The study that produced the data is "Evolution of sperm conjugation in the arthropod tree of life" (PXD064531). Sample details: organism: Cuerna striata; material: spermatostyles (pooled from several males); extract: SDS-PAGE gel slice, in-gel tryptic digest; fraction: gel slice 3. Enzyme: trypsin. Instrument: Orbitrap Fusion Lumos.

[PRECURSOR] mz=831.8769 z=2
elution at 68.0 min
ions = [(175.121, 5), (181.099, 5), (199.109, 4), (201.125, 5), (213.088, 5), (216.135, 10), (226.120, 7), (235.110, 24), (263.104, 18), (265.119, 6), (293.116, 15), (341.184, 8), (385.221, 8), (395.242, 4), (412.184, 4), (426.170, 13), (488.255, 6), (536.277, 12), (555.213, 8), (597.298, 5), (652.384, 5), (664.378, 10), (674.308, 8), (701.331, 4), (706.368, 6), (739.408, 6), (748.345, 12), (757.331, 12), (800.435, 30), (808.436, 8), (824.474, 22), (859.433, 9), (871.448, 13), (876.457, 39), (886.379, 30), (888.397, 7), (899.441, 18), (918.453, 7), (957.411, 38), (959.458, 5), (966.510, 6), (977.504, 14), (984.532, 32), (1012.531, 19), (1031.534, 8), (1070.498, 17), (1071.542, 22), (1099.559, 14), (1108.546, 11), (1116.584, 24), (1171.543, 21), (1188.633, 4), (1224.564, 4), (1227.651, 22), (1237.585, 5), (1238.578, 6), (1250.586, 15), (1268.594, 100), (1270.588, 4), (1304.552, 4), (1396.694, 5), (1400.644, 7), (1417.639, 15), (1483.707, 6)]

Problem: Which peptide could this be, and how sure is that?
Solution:
1. DFYQ(deam)MTPDKFQNK, 0.99

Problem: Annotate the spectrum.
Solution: 536.277 [y4+], 664.378 [y5+], 876.457 [y7+], 977.504 [y8+], 1108.546 [y9+], 1237.585 [y10+], 1400.644 [y11+], 263.104 [b2+], 426.170 [b3+], 555.213 [b4+], 859.433 [y7-NH3+], 235.110 [a2+], 341.184 [int. PDK], 1238.578 [y10+ M+1]